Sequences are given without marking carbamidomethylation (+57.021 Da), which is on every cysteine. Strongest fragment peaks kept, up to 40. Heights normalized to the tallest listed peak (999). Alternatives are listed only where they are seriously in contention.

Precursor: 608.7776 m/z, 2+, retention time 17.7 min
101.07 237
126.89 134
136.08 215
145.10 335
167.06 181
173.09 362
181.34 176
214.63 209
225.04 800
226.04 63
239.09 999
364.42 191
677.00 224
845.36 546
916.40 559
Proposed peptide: TAQAYENEYK (90%)
Mods: none
Theoretical neutral mass: 1215.5408 Da
Mass error: -0.1 ppm
Matched intensity: 43%
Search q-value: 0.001
Order not fixed by the main ion series: T1-A2, Y5-K10
Annotation: 101.07 Q immonium | 136.08 Y immonium | 145.10 a2 | 173.09 b2 | 845.36 y6 | 916.40 y7

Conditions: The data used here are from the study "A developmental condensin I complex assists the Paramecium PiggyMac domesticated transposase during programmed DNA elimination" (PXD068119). Sample source (organism): Paramecium tetraurelia. The study asks how the Paramecium PiggyMac (Pgm) domesticated transposase and its PgmL partners are targeted during programmed DNA elimination. Proximity labelling proteomes of Pgm and PgmL4a revealed condensin I subunits, and immunoprecipitations of a developmental condensin tested its physical links to the cleavage machinery. The peptides come from proteins digested with trypsin. Acquisition instrument: timsTOF Pro 2.